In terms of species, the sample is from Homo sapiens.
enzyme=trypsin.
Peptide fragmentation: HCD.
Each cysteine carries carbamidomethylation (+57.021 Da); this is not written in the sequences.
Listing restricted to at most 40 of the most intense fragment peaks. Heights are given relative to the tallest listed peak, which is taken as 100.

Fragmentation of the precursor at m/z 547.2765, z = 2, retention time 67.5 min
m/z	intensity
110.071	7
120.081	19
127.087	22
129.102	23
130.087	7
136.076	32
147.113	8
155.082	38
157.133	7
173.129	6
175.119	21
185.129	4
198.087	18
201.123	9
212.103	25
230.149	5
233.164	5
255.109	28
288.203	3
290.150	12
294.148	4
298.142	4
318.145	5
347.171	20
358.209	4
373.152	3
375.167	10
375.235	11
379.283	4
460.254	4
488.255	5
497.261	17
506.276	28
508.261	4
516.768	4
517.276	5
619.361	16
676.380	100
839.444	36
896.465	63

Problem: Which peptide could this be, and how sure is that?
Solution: {"(carb)-GPGYGIMSIR": "near certain"}

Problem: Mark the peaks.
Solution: internal PG-CO at 127.087, Y immonium at 136.076, internal PG at 155.082, internal SI-CO at 173.129, y1 at 175.119, b2 at 198.087, internal SI at 201.123, b3 at 255.109, y2 at 288.203, internal PGY at 318.145, y3-NH3 at 358.209, internal PGYG at 375.167, y3 at 375.235, y9-H2O²⁺ at 488.255, y9²⁺ at 497.261, y4 at 506.276, y5 at 619.361, y6 at 676.380, y7 at 839.444, y8 at 896.465